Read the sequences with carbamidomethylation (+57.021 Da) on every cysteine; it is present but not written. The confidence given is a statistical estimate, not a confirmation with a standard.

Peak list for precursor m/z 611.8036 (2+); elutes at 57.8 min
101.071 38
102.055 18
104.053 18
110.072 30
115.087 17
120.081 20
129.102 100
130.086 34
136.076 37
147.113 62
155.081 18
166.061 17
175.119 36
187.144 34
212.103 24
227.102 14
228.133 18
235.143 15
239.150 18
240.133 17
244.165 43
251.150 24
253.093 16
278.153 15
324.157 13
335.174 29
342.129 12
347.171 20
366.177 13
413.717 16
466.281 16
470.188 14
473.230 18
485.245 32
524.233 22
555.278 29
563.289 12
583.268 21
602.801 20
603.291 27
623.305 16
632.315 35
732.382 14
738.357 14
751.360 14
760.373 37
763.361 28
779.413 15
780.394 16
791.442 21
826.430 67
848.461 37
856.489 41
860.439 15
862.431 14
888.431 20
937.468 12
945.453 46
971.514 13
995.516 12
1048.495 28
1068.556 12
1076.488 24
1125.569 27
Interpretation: RNS(fo)VFQQGMK (0.60) or (fo)-RNSVFQQGMK (0.10)
Measured neutral mass: 1221.593 Da
What each peak is (top candidate): 101.071: imm Q, 104.053: imm M, 120.081: imm F, 129.102: y1-H2O, 130.086: y1-NH3, 147.113: y1, 278.153: y2, 335.174: y3, 473.230: b8^2, 485.245: b4, 602.801: p-H2O^2, 603.291: p-NH3^2, 632.315: b5, 732.382: a6, 738.357: y6, 760.373: b6, 860.439: a7, 888.431: b7, 945.453: b8, 1048.495: y9-H2O, 1076.488: b9

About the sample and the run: The sample was taken from Mus musculus. Sample conditions: genotype: wild type; material: forebrain; extract: integral membrane fraction (carbonate-extracted); time: adult. The enzyme used for digestion was trypsin.